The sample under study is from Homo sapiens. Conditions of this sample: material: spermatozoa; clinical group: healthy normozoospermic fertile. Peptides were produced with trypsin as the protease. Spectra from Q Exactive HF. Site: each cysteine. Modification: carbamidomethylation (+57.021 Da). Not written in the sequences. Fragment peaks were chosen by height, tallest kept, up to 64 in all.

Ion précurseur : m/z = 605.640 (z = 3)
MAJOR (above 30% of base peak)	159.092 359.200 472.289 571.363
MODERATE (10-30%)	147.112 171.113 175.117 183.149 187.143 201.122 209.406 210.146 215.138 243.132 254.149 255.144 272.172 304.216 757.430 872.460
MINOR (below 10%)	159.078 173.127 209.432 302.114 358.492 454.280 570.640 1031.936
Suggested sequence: ASLEDLGWADWVLSPR, probability 99%
Modifications: none; Calculated mass: 1813.8999 Da; Matched intensity: 78%; Backbone bonds with an ion: 8 of 15; Neutral mass: 1813.898 Da; Order taken from the database: A1-S2, L3-A9
Fragment ions: 472.289 y4 | 159.092 imm W | 571.363 y5 | 359.200 y3 | 255.144 y2-NH3 | 175.117 y1 | 872.460 y7 | 757.430 y6 | 243.132 internal LE | 201.122 internal SL | 254.149 b3-H2O | 171.113 internal LG | 272.172 y2 | 215.138 internal LE-CO | 302.114 internal DW | 454.280 y4-H2O | 173.127 internal SL-CO | 159.078 b2